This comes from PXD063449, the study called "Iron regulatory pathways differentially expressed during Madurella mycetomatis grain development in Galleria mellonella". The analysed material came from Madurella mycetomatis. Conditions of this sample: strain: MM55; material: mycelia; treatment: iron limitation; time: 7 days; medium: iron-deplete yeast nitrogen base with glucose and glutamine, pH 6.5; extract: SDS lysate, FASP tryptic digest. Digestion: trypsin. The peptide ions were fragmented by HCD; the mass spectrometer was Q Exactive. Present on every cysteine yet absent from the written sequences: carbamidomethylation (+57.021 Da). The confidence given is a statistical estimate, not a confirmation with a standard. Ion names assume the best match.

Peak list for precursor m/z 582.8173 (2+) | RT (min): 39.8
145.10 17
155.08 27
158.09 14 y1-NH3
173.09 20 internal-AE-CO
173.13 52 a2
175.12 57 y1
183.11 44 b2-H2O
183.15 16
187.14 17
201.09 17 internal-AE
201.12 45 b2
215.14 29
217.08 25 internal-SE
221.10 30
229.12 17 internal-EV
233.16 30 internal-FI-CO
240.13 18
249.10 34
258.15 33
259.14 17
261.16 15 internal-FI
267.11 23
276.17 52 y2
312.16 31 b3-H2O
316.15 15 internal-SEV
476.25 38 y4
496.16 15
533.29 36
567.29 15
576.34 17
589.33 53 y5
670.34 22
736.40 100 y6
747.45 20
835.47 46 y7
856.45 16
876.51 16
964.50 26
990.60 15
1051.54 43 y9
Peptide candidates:
- ISEVFIAETR, probability 99%
Elemental formula: C52H85N13O17 | Monoisotopic mass: 1163.6186 Da | Intensity explained: 61% | Bond coverage: 8 of 9 | Precursor neutral mass: 1163.620 Da | Order not shown by the fragments: A7-E8